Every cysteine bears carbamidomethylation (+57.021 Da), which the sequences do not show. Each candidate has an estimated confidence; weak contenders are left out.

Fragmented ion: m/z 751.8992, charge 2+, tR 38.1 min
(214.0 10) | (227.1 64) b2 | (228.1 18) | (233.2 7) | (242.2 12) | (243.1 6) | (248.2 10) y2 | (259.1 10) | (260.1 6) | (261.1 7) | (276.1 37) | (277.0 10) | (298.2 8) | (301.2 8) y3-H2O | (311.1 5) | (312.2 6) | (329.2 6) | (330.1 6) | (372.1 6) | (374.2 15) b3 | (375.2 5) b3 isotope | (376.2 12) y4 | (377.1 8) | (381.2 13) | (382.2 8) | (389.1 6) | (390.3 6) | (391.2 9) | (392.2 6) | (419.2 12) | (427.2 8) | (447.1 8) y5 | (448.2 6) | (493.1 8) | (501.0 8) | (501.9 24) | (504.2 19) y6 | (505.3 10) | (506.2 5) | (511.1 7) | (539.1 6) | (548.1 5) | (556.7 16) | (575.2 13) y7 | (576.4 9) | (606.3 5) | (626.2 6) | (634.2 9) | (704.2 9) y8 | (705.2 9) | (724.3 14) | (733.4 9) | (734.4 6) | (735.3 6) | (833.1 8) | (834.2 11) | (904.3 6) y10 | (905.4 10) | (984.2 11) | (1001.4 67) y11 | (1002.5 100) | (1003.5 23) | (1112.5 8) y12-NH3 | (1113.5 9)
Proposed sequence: LLFQPAEEAGAGATK
How sure: 0.99
Theoretical neutral mass: 1501.7777 Da
Precursor mass error: +4.1 ppm
Intensity explained: 30%
Cleavages seen: 10 of 14
From protein: N-acetyl-L-cysteine deacetylase (sndA, O34980)
Residues: 157-171
Taxon: Bacillus subtilis
Precursor neutral mass: 1501.784 Da

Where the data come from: Source species: Bacillus subtilis subsp. subtilis NCIB 3610 = ATCC 6051 = DSM 10. Experimental condition: strain: NCIB 3610; material: pellicle biofilm cells; time: 32 h. Protein cleavage by trypsin. The fragments were produced by HCD. Low-resolution MS/MS; allow 0.5 m/z on fragment masses.